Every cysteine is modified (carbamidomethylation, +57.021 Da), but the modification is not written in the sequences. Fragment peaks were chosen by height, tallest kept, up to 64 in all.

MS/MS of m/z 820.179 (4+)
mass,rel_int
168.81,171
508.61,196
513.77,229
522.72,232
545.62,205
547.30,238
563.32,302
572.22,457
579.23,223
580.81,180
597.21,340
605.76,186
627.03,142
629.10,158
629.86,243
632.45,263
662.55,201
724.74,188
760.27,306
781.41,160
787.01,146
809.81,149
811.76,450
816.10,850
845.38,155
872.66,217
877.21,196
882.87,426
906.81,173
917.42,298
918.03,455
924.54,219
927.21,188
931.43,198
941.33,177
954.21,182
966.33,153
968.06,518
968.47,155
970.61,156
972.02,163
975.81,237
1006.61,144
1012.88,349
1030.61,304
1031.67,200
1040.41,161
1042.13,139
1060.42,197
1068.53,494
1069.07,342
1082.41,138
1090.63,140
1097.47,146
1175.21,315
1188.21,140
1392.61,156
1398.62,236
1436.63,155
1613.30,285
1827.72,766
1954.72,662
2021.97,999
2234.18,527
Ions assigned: y5 (632.45) | y8++ (545.62) | y12++ (760.27) | y14++ (917.42) | y15++ (968.06) | y16 (2021.97) | y17++ (1068.53) | y18 (2234.18) | y24+++ (954.21) | b4 (547.30) | b8 (931.43) | b9++ (522.72) | b10++ (572.22) | b11++ (629.10) | b18++ (1030.61) | b20++ (1188.21) | b22+++ (882.87)
What it could be: {"RFDKPGETLVISTWQSVDEWRDWVISK": "99%"}
Mods: none | Bond coverage: 13 of 26 | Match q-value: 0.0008 | From protein: ABM domain-containing protein (dnm_044360, A0A975GNW4) | Protein's organism: Desulfonema magnum | Neutral mass: 3276.687 Da | Residues the ladder does not order: R1-D3, P5-T8, W14-Q15, S16-D18, R21-D22, W23-K27

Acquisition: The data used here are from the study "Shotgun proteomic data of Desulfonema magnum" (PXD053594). Organism of origin: Desulfonema magnum str. Montpellier. Sample details: material: cells; medium: benzoate; extract: whole-cell lysate, in-solution tryptic digest (shotgun). Peptides were generated by digestion with trypsin. Spectra from Bruker Daltonics amaZon series. Expect fragment mass errors of up to 0.5 m/z.